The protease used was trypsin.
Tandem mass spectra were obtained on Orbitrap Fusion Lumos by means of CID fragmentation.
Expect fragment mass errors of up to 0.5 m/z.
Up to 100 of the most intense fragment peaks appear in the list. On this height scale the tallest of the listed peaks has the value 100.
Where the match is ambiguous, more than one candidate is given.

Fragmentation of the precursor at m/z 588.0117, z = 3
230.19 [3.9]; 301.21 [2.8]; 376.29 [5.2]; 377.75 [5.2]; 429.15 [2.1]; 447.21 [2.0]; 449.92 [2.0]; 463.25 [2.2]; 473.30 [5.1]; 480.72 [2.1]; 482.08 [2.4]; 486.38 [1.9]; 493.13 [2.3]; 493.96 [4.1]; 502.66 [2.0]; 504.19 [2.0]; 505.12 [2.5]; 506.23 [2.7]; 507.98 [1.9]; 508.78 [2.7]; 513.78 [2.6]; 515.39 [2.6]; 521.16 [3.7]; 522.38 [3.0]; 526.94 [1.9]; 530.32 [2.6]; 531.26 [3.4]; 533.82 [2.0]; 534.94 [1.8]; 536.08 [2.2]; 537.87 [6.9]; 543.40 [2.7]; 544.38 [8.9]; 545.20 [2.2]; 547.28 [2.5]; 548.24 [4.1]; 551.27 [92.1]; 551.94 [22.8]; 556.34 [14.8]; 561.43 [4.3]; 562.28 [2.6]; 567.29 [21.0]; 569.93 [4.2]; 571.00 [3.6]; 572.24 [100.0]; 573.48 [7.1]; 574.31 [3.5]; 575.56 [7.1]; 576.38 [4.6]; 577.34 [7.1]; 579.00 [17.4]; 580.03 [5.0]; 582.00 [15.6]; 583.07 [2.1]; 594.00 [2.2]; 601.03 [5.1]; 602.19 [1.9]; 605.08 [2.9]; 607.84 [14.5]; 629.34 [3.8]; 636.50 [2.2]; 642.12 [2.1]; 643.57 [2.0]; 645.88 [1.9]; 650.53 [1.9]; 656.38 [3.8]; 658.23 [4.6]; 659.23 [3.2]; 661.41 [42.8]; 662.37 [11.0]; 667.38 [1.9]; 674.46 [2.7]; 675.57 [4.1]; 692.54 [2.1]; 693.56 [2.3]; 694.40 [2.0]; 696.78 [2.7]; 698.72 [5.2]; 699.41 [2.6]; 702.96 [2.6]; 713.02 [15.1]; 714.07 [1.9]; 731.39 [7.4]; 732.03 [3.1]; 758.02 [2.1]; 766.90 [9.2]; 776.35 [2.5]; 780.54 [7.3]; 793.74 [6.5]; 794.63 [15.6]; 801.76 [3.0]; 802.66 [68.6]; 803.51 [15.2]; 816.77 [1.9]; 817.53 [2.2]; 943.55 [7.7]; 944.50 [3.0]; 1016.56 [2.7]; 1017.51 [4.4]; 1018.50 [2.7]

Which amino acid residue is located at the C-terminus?
The residue is arginine (R).

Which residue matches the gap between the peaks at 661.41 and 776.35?
Observed 114.94, residue mass 115.03, matched to aspartate (D).

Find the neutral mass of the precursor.
1761.013 Da, from (m/z − 1.00728) × 3.

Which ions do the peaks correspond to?
548.24: y4 | 661.41: y5 +L | 776.35: y6 +D | 567.29: y7^2 +K[TMT6plex] | 301.21: b1 +[TMT6plex]-A | 629.34: b5 | 551.27: b7^2 +K[TMT6plex]D | 607.84: b8^2 +L | 713.02: b10^2 +PL | 794.63: b11^2 +Y | 582.00: precursor-H2O^3 | 662.37: y5 M+1

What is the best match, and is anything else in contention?
[TMT6plex]-AGAAEK[TMT6plex]DLPLYR
Assignment confidence: 0.99